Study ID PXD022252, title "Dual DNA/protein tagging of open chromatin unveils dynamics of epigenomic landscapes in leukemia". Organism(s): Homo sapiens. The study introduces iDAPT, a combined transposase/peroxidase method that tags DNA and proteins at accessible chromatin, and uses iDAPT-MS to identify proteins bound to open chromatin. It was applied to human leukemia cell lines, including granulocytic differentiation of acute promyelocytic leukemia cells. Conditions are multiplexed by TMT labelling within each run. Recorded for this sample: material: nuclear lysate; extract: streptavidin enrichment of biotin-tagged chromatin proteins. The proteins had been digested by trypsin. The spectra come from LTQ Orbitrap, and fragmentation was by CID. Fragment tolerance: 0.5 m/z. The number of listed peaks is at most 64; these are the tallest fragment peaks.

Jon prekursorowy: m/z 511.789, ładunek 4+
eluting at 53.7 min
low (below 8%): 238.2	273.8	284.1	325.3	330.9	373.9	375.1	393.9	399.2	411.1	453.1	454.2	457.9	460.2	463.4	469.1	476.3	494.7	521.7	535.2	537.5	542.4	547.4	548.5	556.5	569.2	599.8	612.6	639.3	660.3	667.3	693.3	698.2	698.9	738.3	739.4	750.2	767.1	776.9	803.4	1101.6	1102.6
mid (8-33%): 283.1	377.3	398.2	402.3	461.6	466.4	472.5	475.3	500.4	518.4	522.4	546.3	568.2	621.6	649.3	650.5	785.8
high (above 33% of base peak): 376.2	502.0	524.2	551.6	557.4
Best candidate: [TMT6plex]-AAYNPGQAVPWNAVK[TMT6plex]
Conf.: 99%
Formula: C89[13C]8H148N22[15N]2O24
Monoisotopic mass: 2043.1307 Da
Matched intensity: 69%
Cleavages seen: 10 of 14
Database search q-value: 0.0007
Protein match: Cell cycle and apoptosis regulator protein 2 (CCAR2, Q8N163)
Species: Homo sapiens
Measured neutral mass: 2043.127 Da
Assignments:
mz,ion
376.2,y1
475.3,y2
238.2,y2^2
546.3,y3
330.9,y4^2
472.5,y6^2
557.4,y8^2
621.6,y9^2
535.2,b3
649.3,b4
803.4,b6
402.3,b6^2
466.4,b7^2
502.0,b8^2
1101.6,b9
551.6,b9^2
785.8,b13^2
542.4,b9-H2O^2
377.3,y1 13C
476.3,y2 13C
547.4,y3 13C
650.5,b4 13C
1102.6,b9 13C